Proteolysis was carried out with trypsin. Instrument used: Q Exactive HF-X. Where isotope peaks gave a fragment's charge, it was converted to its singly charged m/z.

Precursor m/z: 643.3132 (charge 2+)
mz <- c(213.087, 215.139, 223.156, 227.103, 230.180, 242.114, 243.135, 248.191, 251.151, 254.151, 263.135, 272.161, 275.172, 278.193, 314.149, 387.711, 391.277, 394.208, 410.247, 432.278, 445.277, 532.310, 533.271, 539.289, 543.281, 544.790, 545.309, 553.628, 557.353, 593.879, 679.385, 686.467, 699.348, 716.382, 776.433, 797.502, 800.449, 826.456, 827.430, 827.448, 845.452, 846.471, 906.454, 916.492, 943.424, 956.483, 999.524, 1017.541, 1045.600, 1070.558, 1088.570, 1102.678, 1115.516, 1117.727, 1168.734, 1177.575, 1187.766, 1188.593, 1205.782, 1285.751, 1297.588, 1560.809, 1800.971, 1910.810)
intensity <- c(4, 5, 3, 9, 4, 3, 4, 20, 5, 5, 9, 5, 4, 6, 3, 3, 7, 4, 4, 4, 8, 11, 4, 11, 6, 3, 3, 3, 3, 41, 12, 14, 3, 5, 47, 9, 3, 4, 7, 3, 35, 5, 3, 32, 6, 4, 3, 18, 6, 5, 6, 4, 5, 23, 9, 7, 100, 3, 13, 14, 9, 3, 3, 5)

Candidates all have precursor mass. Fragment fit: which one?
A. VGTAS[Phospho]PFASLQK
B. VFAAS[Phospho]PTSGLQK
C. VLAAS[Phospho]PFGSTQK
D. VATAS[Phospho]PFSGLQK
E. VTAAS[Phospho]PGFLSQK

Option D: VATAS[Phospho]PFSGLQK. Matched b and y ions per candidate: 1 for A, 3 for B, 1 for C, 8 for D and 5 for E.

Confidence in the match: near certain
Interpreted peaks: b3-H2O (254.151) | b3 (272.161) | y2 (275.172) | y4 (445.277) | y5 (532.310) | y11-H3PO4(2+) (544.790) | y6 (679.385) | y7 (776.433) | y8-H3PO4 (845.452) | y9-H3PO4 (916.492) | y8 (943.424) | y10-H3PO4 (1017.541) | y11-H3PO4 (1088.570) | y10 (1115.516)